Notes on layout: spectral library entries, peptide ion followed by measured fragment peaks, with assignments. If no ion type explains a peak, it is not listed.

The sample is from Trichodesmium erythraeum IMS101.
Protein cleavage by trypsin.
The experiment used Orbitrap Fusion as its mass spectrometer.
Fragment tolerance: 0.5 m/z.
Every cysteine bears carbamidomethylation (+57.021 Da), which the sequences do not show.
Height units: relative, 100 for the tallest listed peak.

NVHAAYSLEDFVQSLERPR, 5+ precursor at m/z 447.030
136.08 <39> = imm. Y
214.65 <14> = y(3)++
272.17 <46> = y(2)
333.11 <19> = b(3)-H2O
351.17 <33> = b(3)
379.16 <35> = y(6)++
411.22 <22> = y(3)-NH3
422.17 <43> = b(4)
428.24 <32> = y(3)
443.69 <72> = prec-H2O^5
493.19 <100> = b(5) or b(9)++
540.29 <47> = y(4)-NH3
541.28 <18> = y(4)-NH3 iso1
566.26 <43> = y(9)++
623.80 <46> = y(10)++
653.31 <16> = y(5)-NH3
656.30 <33> = b(6)
688.28 <18> = y(11)++
715.34 <20> = a(7)
725.31 <50> = b(7)-H2O
740.36 <37> = y(6)-NH3
743.30 <62> = b(7)
744.33 <25> = b(7) iso1
757.41 <18> = y(6)
838.41 <15> = b(8)-H2O or b(15)++
868.47 <19> = y(7)-NH3
P(correct): 99%